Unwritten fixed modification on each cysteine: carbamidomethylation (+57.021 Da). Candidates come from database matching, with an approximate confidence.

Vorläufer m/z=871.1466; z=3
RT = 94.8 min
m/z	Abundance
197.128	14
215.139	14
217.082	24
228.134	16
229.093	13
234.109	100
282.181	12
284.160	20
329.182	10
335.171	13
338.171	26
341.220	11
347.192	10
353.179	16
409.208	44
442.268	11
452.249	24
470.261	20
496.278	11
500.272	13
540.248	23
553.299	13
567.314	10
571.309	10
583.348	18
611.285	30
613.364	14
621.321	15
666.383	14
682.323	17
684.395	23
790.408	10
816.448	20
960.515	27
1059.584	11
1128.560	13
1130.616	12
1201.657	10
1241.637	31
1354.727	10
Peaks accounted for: 234.109 (y2 +TN) | 347.192 (y3 +I) | 816.448 (y8) | 500.272 (b5) | 613.364 (b6 +L) | 684.395 (b7 +A) | 1128.560 (b11) | 1241.637 (b12 +I) | 1354.727 (b13 +L) | 217.082 (y2-NH3) | 329.182 (y3-H2O) | 282.181 (b3-H2O) | 666.383 (b7-H2O) | 284.160 (int(PVS)) | 341.220 (int(NIL)) | 442.268 (int(INLT)) | 470.261 (int(PVSSV)) | 583.348 (int(PVSSVI))
Suggested sequence: VSIAELAENSNILINLTPVSSVITN
Estimated confidence: very likely
Next best: none
Modifications: none
Chemical formula: C114H195N29O40
Mass error: +2.4 ppm
Explained intensity: 50%
Bonds covered: 9 of 24
Protein match: DDRGK domain-containing protein 1 (PSYICH_LOCUS14686, A0A9P0DDG9)
Position in protein: 261-285
Taxon: Psylliodes chrysocephalus
Order not shown by the fragments: V1-E5, E8-N11, I14-T17, P18-V22, T24-N25

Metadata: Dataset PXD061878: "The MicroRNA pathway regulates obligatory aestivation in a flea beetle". Species sampled: Psylliodes chrysocephalus. Digestion was done with trypsin. Instrument = Q Exactive; fragmentation = HCD.